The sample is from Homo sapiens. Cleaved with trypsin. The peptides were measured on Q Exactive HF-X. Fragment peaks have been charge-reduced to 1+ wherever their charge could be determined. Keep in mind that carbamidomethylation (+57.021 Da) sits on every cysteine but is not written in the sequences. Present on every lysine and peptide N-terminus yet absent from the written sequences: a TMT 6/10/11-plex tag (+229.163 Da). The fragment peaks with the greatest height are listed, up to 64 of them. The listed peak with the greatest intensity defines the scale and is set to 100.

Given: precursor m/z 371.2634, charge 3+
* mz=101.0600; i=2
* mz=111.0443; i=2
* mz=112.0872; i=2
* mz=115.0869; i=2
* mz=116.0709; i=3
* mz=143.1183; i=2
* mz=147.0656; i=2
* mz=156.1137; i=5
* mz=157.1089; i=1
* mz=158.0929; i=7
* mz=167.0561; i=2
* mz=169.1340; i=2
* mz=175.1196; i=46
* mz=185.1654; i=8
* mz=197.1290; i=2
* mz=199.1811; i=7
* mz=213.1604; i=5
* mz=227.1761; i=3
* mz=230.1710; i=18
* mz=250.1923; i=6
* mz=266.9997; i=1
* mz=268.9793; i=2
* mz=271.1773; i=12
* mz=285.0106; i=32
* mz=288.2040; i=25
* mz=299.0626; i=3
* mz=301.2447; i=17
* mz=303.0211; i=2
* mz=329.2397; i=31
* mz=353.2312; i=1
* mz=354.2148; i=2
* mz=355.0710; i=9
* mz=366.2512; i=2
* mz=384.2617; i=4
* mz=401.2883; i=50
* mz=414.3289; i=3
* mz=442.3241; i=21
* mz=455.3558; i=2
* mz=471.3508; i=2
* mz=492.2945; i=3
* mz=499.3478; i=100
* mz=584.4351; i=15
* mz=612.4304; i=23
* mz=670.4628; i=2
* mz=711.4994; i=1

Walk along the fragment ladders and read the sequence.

Precursor m/z 371.2634, charge 3+, neutral mass 1110.768 Da.

Starting from water plus a proton (19.018), the y series reads from the C-terminus:
y1 175.1196: +156.1018 = R
y2 288.2040: +113.0844 = L/I
y3 401.2883: +113.0843 = L/I
y? 670.4628: +269.1745 = a gap (could be L/I + R, in either order)
From the end of the y ladder to the whole peptide (MH+): 441.31 = a gap (could be L/I + V, after taking off the terminal +229.16, in either order)

b series from the N-terminal end, starting value H+ (1.007):
b1 329.2397: +328.2324 = V with the terminal +229.16
b2 442.3241: +113.0844 = L/I
b3 499.3478: +57.0237 = G
b4 612.4304: +113.0826 = L/I
b5 711.4994: +99.0690 = V
Subtract the last b ion from the whole peptide (MH+, less water): 382.27 = an unread stretch

The peptide comes out as VLGLVLLR, calculated mass 1110.769 Da. Caveat: nothing in these steps tells L from I.

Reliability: 99%
What each peak is: 112.0872 [Imm-R-NH3], 157.1089 [y1-H2O], 158.0929 [y1-NH3], 175.1196 [y1], 185.1654 [internal LV-CO], 199.1811 [internal LL-CO], 213.1604 [internal LV], 227.1761 [internal LL], 230.1710 [cleaved tag], 271.1773 [y2-NH3], 288.2040 [y2], 301.2447 [a1], 329.2397 [b1], 384.2617 [y3-NH3], 401.2883 [y3], 414.3289 [a2], 442.3241 [b2], 471.3508 [a3], 499.3478 [b3], 584.4351 [a4], 612.4304 [b4], 670.4628 [y6], 711.4994 [b5]